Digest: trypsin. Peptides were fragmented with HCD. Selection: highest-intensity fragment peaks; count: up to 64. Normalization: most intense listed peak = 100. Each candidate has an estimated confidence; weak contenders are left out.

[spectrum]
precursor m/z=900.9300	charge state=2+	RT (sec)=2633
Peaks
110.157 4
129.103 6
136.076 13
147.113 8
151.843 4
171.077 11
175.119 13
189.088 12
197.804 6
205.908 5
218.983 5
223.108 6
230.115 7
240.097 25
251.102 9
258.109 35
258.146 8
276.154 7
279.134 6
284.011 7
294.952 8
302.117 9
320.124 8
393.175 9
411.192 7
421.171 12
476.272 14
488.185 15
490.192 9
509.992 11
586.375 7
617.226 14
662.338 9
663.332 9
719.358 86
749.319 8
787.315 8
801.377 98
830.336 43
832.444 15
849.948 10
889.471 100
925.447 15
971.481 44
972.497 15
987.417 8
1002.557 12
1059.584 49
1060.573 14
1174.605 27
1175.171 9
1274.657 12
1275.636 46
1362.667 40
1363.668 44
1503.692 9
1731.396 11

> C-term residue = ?
Lysine [K].

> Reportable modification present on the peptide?
Nope.

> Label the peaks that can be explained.
147.113 [y1]; 276.154 [y2]; 476.272 [y4]; 662.338 [y6]; 719.358 [y7]; 832.444 [y8]; 889.471 [y9]; 1002.557 [y10]; 1059.584 [y11]; 1174.605 [y12]; 1275.636 [y13]; 1362.667 [y14]; 189.088 [b2]; 129.103 [y1-H2O]; 258.146 [y2-H2O]; 171.077 [b2-H2O]; 258.109 [b3-H2O]; 421.171 [b4-H2O]; 223.108 [int(SY-CO)]; 251.102 [int(SY)]; 136.076 [imm(Y)]; 1363.668 [y14 iso1]

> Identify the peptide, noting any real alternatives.
TSSYSTDGLGLGGESLEK
Posterior probability: 99%

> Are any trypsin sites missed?
The peptide contains none.

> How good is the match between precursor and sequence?
Referenced to the computed m/z of 900.9285, the error is +1.6 ppm.

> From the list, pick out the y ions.
y1, y2, y4, y6, y7, y8, y9, y10, y11, y12, y13 and y14.